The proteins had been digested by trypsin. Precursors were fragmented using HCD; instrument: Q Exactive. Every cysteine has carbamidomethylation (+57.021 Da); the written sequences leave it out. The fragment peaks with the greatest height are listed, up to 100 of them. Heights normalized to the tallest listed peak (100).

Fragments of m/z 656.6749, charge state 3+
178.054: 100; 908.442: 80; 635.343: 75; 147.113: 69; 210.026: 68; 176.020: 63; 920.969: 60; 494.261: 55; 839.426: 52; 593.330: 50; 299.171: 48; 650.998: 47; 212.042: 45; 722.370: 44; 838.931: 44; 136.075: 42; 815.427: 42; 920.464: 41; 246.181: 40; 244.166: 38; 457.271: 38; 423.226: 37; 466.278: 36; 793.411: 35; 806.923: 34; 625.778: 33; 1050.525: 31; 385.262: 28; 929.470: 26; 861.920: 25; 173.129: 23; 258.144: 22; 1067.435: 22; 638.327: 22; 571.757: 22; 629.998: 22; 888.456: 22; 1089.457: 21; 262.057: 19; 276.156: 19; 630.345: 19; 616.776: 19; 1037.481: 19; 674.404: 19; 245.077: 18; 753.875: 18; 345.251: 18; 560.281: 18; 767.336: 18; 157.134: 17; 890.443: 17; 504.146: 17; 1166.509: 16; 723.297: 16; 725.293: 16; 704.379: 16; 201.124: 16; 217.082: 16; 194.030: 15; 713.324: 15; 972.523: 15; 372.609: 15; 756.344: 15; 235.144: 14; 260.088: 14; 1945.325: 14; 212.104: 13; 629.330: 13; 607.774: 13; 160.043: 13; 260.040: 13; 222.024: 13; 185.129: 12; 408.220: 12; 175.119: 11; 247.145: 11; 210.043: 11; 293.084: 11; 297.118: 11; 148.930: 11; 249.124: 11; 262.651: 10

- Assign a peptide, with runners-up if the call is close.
  * KYGLNQM[+15.9949]ADEKESLVVK	0.99

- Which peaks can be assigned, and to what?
  precursor-CH4SO³⁺ = 635.343 | y1 = 147.113 | y16²⁺ isotope = 920.969 | y15²⁺ isotope = 839.426 | precursor-NH3³⁺ = 650.998 | y15²⁺ = 838.931 | immonium Y = 136.075 | y16²⁺ = 920.464 | y2 = 246.181 | y8-H2O²⁺ = 457.271 | y8²⁺ = 466.278 | b15²⁺ = 861.920 | y3²⁺ = 173.129 | b9 = 1037.481 | y6 = 674.404 | y13²⁺ = 753.875 | y3 = 345.251 | b10 = 1166.509 | b6 = 704.379

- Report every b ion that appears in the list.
  b6, b9, b10 and b15.